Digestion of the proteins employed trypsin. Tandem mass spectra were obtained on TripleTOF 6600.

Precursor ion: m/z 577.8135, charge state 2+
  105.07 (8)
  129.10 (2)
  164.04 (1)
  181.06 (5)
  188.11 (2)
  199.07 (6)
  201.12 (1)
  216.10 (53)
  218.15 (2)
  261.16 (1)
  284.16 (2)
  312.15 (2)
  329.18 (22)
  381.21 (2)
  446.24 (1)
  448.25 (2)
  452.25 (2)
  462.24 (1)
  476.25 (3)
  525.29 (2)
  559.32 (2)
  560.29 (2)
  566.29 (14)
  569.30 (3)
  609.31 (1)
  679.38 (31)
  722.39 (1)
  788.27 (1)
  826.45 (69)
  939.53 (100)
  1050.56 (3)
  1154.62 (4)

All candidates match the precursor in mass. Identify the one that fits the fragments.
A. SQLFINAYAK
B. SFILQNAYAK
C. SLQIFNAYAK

Choice A (SQLFINAYAK). A count of matched b and y ions gives 10 for A, 4 for B and 7 for C.

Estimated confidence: 99%
Fragment ions: 939.53: y8, 826.45: y7, 216.10: b2, 679.38: y6, 329.18: b3, 566.29: y5, 199.07: b2-NH3, 1154.62: prec, 1050.56: y9-NH3, 569.30: prec-NH3 2+, 476.25: b4, 452.25: y4, 218.15: y2, 381.21: y3, 188.11: a2, 312.15: b3-NH3, 448.25: a4, 129.10: y1-H2O, 446.24: internal FINA, 261.16: internal LF, 462.24: internal INAY, 201.12: y2-NH3